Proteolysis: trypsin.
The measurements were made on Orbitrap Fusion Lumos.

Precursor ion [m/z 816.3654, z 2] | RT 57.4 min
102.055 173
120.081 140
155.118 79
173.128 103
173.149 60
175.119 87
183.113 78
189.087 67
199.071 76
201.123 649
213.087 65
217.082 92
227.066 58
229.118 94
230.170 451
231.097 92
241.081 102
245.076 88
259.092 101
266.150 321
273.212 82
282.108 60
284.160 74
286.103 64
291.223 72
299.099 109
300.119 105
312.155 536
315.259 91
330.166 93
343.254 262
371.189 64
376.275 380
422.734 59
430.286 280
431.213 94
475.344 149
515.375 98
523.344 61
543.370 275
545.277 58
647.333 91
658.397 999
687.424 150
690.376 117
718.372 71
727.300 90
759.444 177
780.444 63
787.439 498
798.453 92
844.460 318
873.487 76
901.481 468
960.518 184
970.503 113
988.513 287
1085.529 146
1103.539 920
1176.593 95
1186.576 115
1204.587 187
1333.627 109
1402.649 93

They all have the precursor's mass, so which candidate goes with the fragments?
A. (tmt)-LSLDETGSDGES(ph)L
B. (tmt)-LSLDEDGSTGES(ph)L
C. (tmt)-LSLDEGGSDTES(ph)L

Pick C, (tmt)-LSLDEGGSDTES(ph)L. b and y ions with a match: 8 for A, 8 for B and 12 for C.

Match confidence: 0.99
Peak labels: E immonium at 102.055, internal DT-CO at 189.087, internal DT-H2O at 199.071, y2-H3PO4 at 201.123, internal TE-H2O at 213.087, internal DT at 217.082, internal DE-H2O at 227.066, internal LD at 229.118, tag ion at 230.170, internal TE at 231.097, internal DE at 245.076, y2 at 299.099, a1 at 315.259, y3-H3PO4 at 330.166, b1 at 343.254, b2 at 430.286, y4-H3PO4 at 431.213, a3 at 515.375, b3 at 543.370, b4 at 658.397, a5 at 759.444, b5 at 787.439, b6 at 844.460, a7 at 873.487, b7 at 901.481, a8 at 960.518, b8-H2O at 970.503, b8 at 988.513, b9-H2O at 1085.529, b9 at 1103.539, a10 at 1176.593, b10-H2O at 1186.576, b10 at 1204.587, b11 at 1333.627, b12-H3PO4 at 1402.649